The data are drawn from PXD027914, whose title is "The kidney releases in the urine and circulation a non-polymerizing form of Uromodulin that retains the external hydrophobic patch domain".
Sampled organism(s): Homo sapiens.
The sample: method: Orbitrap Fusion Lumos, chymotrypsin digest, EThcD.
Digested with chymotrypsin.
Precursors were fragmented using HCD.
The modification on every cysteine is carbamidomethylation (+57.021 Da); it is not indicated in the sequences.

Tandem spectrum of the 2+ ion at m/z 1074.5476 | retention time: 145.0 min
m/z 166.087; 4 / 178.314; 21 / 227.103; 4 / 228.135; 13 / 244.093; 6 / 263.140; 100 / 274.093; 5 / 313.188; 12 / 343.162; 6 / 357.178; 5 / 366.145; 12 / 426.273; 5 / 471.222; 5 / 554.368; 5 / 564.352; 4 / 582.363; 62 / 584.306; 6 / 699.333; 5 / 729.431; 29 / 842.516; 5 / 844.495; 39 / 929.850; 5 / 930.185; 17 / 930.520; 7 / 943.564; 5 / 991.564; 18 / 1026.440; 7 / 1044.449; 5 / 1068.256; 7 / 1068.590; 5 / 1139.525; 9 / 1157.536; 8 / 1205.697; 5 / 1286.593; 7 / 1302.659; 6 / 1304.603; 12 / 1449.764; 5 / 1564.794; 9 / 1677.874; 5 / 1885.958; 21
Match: VQDQLDDETLFPSKIGVPF [99%]
Error: +0.9 ppm
Matched intensity: 79%
Precursor neutral mass: 2147.081 Da
Peaks accounted for: y1 = 166.087; b2 = 228.135; int QD = 244.093; y2 = 263.140; int PSK = 313.188; b3 = 343.162; int DQL = 357.178; int PSKI = 426.273; b4 = 471.222; int PSKIGV = 582.363; b5 = 584.306; b6 = 699.333; y7-18 = 729.431; y8 = 844.495; y9 = 991.564; b9-18 = 1026.440; b9 = 1044.449; b10-18 = 1139.525; b10 = 1157.536; y11 = 1205.697; b11-18 = 1286.593; b11 = 1304.603; y13 = 1449.764; y14 = 1564.794; y15 = 1677.874; b17 = 1885.958